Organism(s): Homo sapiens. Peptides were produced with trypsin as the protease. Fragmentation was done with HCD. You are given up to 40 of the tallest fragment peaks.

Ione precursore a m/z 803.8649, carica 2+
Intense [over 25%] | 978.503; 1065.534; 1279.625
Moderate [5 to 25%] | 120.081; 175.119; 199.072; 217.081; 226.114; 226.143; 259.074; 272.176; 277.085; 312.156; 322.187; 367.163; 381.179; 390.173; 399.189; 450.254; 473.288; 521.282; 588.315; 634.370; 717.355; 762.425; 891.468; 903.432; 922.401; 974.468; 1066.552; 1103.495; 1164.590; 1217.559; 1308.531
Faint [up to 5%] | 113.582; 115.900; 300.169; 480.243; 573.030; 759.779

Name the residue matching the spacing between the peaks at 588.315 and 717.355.
For a gap of 129.040, the match is glutamate (E), with residue mass 129.043.

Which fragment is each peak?
903.432 -> y7, 1217.559 -> y10, 277.085 -> b2, 717.355 -> y6, 473.288 -> y4, 390.173 -> b3, 1103.495 -> y9, 175.119 -> y1, 974.468 -> y8, 588.315 -> y5, 259.074 -> b2-H2O

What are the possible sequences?
M(+15.99)ELNEAWEDLQGR
Est. probability: 99%

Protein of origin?
Spectrin alpha chain, erythrocytic 1 (SPTA1, P02549), residues 1265 to 1277.

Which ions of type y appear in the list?
y1, y4, y5, y6, y7, y8, y9 and y10.